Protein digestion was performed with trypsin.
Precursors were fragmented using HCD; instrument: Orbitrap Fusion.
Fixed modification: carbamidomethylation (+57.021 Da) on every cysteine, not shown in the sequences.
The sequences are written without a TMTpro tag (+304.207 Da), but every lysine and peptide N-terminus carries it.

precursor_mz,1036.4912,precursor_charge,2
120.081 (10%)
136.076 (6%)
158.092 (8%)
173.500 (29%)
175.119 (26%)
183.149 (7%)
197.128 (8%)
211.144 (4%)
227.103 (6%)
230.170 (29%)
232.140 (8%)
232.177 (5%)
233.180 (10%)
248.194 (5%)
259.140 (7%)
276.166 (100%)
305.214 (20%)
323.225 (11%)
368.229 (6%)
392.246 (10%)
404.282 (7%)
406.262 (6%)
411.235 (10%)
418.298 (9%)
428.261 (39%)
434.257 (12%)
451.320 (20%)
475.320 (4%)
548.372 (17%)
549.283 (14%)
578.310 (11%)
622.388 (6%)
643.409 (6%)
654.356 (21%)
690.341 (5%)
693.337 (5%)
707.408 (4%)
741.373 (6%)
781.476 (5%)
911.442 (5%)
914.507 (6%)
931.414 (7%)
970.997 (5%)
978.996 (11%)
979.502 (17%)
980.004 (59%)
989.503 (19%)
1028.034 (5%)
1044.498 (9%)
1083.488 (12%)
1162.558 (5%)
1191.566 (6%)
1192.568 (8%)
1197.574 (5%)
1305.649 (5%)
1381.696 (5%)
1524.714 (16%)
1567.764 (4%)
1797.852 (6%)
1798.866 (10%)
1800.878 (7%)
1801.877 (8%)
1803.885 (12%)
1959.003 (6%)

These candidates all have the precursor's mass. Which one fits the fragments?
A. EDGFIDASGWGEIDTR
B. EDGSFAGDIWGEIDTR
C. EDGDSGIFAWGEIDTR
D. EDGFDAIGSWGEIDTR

Answer B: EDGSFAGDIWGEIDTR. Matched ions (b and y): 5 for A, 9 for B, 5 for C and 5 for D.

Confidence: probable
Assignments: 175.119 -> y1; 276.166 -> y2; 690.341 -> y6; 989.503 -> y8; 434.257 -> b1; 549.283 -> b2; 693.337 -> b4; 911.442 -> b6; 1083.488 -> b8; 158.092 -> y1-NH3; 259.140 -> y2-NH3; 406.262 -> a1; 578.310 -> a3; 120.081 -> immonium F; 305.214 -> tag ion